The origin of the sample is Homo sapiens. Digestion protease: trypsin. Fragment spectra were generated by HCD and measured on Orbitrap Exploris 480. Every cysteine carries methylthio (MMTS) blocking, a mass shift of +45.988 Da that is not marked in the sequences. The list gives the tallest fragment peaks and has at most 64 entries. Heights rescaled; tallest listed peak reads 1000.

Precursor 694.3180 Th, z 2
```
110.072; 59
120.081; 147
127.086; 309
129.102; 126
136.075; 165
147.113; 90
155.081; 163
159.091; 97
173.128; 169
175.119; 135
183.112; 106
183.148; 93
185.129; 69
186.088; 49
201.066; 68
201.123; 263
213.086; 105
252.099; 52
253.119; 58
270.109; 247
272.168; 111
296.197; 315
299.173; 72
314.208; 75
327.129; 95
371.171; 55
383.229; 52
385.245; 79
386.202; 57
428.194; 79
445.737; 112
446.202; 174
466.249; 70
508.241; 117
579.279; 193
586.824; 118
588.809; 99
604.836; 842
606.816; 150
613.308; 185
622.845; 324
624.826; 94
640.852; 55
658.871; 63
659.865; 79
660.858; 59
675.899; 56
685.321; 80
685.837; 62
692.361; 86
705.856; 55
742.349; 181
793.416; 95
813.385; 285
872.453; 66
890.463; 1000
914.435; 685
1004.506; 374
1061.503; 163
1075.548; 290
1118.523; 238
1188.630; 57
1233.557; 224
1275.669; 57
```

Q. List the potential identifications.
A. GPDGFTAEFYQR
Chance of being right: 99%

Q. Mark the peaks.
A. 914.435 = y7; 127.086 = a2; 813.385 = y6; 270.109 = b3; 1118.523 = y9; 1233.557 = y10; 613.308 = y4; 742.349 = y5; 136.075 = imm Y; 1061.503 = y8; 155.081 = b2; 120.081 = imm F; 175.119 = y1; 327.129 = b4; 252.099 = b3-H2O

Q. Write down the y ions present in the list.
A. y1, y4, y5, y6, y7, y8, y9 and y10.

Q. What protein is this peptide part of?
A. LINE-1 retrotransposable element ORF2 protein (O00370), residues 472 to 483.